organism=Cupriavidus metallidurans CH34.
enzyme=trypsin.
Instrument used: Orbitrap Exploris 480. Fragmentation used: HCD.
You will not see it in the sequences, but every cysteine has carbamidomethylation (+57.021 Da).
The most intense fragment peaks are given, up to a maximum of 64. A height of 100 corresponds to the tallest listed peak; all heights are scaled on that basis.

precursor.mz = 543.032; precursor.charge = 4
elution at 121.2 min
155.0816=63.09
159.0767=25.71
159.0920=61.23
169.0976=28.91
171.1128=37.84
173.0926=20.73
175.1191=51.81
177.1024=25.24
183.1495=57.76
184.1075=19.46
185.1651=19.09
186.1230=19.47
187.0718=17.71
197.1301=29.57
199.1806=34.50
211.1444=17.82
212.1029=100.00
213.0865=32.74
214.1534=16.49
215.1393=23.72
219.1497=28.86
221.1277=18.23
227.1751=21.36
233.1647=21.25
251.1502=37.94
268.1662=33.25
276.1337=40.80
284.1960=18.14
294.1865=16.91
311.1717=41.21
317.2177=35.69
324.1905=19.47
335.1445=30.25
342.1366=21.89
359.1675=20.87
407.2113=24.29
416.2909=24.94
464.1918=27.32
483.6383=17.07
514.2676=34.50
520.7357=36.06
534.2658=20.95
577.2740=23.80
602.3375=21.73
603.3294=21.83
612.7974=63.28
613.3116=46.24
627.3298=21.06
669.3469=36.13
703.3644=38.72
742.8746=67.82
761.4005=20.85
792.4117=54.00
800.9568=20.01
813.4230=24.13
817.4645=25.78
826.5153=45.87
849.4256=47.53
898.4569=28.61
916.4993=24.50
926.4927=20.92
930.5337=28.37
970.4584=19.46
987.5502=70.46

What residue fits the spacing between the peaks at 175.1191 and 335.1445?
Gap: 160.0254 | Match: cysteine (C) with carbamidomethylation | Residue mass: 160.0306

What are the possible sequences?
AGFVPNVFLALAHRPDECR (prob. 0.99)

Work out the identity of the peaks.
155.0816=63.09 n/a
159.0767=25.71 n/a
159.0920=61.23 n/a
169.0976=28.91 n/a
171.1128=37.84 n/a
173.0926=20.73 n/a
175.1191=51.81 y1
177.1024=25.24 n/a
183.1495=57.76 n/a
184.1075=19.46 n/a
185.1651=19.09 n/a
186.1230=19.47 n/a
187.0718=17.71 n/a
197.1301=29.57 n/a
199.1806=34.50 n/a
211.1444=17.82 n/a
212.1029=100.00 n/a
213.0865=32.74 n/a
214.1534=16.49 n/a
215.1393=23.72 n/a
219.1497=28.86 n/a
221.1277=18.23 n/a
227.1751=21.36 n/a
233.1647=21.25 n/a
251.1502=37.94 n/a
268.1662=33.25 n/a
276.1337=40.80 b3
284.1960=18.14 n/a
294.1865=16.91 n/a
311.1717=41.21 internal VPN
317.2177=35.69 n/a
324.1905=19.47 n/a
335.1445=30.25 y2
342.1366=21.89 n/a
359.1675=20.87 n/a
407.2113=24.29 n/a
416.2909=24.94 n/a
464.1918=27.32 y3
483.6383=17.07 n/a
514.2676=34.50 n/a
520.7357=36.06 y8 2+
534.2658=20.95 n/a
577.2740=23.80 y9 2+
602.3375=21.73 n/a
603.3294=21.83 n/a
612.7974=63.28 y10 2+
613.3116=46.24 n/a
627.3298=21.06 n/a
669.3469=36.13 y11 2+
703.3644=38.72 n/a
742.8746=67.82 y12 2+
761.4005=20.85 n/a
792.4117=54.00 y13 2+
800.9568=20.01 n/a
813.4230=24.13 n/a
817.4645=25.78 n/a
826.5153=45.87 n/a
849.4256=47.53 y14 2+
898.4569=28.61 n/a
916.4993=24.50 n/a
926.4927=20.92 n/a
930.5337=28.37 n/a
970.4584=19.46 n/a
987.5502=70.46 n/a

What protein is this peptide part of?
Alkylhydroperoxidase AhpD core:Uncharacterized peroxidase-related protein (Rmet_0758, Q1LQD2), residues 31 to 49.